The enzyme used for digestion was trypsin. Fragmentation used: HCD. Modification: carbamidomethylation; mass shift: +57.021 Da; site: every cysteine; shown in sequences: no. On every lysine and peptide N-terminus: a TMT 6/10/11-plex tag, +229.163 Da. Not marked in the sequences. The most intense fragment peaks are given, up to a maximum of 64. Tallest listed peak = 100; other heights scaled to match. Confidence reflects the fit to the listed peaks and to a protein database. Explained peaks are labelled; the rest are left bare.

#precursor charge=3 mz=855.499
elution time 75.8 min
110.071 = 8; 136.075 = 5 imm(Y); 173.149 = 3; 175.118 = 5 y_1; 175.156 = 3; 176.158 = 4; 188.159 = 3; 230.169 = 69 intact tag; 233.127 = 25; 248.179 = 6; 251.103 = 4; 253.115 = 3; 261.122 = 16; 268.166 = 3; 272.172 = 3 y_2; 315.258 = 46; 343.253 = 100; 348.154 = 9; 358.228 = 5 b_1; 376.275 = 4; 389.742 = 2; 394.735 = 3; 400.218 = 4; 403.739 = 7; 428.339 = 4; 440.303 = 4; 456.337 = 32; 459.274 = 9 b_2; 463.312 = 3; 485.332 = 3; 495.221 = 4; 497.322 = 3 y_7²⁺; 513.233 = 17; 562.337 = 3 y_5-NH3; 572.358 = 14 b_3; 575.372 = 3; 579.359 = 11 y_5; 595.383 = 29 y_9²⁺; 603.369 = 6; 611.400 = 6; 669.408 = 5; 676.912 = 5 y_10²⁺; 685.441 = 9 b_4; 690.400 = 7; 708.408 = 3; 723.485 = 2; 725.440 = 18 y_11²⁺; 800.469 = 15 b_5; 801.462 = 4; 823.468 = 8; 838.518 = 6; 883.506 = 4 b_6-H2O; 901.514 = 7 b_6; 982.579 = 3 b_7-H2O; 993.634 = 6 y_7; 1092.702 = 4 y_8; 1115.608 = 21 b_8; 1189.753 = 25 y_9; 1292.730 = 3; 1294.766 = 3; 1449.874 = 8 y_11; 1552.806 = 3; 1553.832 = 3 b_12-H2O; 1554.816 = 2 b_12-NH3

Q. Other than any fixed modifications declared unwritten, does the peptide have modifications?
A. No, nothing to report.

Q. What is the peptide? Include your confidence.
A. QTIIDTVDPYPVGKPPLPR (near certain)

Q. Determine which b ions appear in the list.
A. b1, b2, b3, b4, b5, b6 and b8.

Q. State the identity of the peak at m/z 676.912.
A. The signal at m/z 676.912 corresponds to y_10²⁺, namely the last 10 residues (YPVGKPPLPR), charge 2+.

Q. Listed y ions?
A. y1, y2, y5, y7, y8, y9, y10 and y11.